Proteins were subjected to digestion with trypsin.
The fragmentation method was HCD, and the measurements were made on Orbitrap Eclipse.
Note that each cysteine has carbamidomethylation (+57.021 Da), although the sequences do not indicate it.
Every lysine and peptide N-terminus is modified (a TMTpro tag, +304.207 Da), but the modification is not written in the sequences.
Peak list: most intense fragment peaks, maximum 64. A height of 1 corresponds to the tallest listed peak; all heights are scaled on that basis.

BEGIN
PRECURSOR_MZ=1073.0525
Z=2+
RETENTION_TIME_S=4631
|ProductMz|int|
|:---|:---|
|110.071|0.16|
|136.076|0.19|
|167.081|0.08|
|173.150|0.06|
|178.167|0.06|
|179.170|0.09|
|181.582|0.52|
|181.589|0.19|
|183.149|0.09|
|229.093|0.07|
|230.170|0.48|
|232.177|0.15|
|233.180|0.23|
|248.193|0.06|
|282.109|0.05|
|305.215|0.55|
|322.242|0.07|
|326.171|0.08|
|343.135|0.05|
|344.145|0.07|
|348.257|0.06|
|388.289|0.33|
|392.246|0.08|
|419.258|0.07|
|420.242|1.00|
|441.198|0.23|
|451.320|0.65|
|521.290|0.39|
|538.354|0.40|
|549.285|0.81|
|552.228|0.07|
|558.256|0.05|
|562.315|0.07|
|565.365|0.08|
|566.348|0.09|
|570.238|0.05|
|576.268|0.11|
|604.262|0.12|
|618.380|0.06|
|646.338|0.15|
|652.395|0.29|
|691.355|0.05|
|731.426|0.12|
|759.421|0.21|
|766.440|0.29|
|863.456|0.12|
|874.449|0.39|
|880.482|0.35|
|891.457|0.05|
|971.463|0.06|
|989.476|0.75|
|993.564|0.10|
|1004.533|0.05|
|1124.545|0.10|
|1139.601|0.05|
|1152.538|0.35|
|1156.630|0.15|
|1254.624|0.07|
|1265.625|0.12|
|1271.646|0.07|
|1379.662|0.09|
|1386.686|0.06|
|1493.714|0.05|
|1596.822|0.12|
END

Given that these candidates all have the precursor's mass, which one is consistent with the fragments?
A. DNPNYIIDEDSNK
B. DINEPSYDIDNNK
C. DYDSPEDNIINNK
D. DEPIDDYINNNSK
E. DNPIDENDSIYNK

The answer is D. Matched b and y ions by option: 5 for A, 3 for B, 3 for C, 20 for D and 3 for E.

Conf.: 99%
Peak identities: imm Y (136.08), int NN (229.09), cleaved tag (305.22), int PID (326.17), int NNN (343.14), int IDD (344.15), a1 (392.25), b1 (420.24), int PIDD (441.20), y1 (451.32), a2 (521.29), y2 (538.35), b2 (549.29), int PIDDY (604.26), b3 (646.34), y3 (652.40), a4 (731.43), b4 (759.42), y4 (766.44), y5-NH3 (863.46), b5 (874.45), y5 (880.48), b6-H2O (971.46), b6 (989.48), y6 (993.56), a7 (1124.55), y7-NH3 (1139.60), b7 (1152.54), y7 (1156.63), y8-NH3 (1254.62), b8 (1265.63), y8 (1271.65), b9 (1379.66), y9 (1386.69), b10 (1493.71), y11 (1596.82)